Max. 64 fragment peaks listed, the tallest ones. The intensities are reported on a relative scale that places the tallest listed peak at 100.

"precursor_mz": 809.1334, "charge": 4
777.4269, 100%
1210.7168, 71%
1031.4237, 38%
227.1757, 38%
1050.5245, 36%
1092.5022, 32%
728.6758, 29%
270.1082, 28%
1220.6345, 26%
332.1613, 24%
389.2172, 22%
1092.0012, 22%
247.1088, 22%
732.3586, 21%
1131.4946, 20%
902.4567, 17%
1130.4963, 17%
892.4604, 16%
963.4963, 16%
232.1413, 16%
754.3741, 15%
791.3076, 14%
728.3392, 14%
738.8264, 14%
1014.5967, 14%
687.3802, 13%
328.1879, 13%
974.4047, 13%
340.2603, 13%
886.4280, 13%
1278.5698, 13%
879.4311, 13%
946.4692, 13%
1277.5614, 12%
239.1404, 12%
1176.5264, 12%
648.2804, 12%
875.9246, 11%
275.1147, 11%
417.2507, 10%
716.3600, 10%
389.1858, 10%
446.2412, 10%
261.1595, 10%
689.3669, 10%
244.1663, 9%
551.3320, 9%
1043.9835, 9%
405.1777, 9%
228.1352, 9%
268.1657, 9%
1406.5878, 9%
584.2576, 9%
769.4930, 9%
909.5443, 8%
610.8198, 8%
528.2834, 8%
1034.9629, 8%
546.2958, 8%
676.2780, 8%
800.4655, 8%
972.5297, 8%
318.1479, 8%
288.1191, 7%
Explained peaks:
551.3320  y4
777.4269  y6 +PE
389.2172  y6²⁺
892.4604  y7 +D
963.4963  y8 +A
1050.5245  y9 +S
1220.6345  y11 +GL
610.8198  y11²⁺
754.3741  y14²⁺ +DTA
875.9246  y16²⁺ +GW
1092.0012  y20²⁺
728.3392  y20³⁺
946.4692  y8-NH3
1034.9629  y19-NH3²⁺
886.4280  b9-H2O
270.1082  internal-PGD
288.1191  internal-TGE
332.1613  internal-PAY
546.2958  internal-PAYLT
676.2780  internal-PGDYGW
728.6758  y20³⁺ isotope
1092.5022  y20²⁺ isotope
Best candidate: ATPAYLTGEFPGDYGWDTAGLSADPETFKR
Confidence in the match: 90%
Elemental formula: C147H209N35O48
Monoisotopic mass: 3232.4989 Da
Mass error: +1.7 ppm
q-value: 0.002
Peptide ends: one end was not made by the enzyme
Order not fixed by the main ion series: A1-F10, P11-Y14, G15-W16, D17-A19, G20-L21, P25-E26, T27-R30

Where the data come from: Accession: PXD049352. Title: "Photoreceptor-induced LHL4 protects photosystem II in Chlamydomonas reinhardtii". Origin (species): Chlamydomonas reinhardtii. Mildly lysed cells crosslinked with DMTMM, thylakoids purified and separated by BN-PAGE; LHL4 bands excised, re-crosslinked, in-gel digested; 180 min LC gradient, Orbitrap Exploris 480, stepped HCD, charge 3-8. Protein digestion was performed with trypsin. Instrument of acquisition: Orbitrap Exploris 480.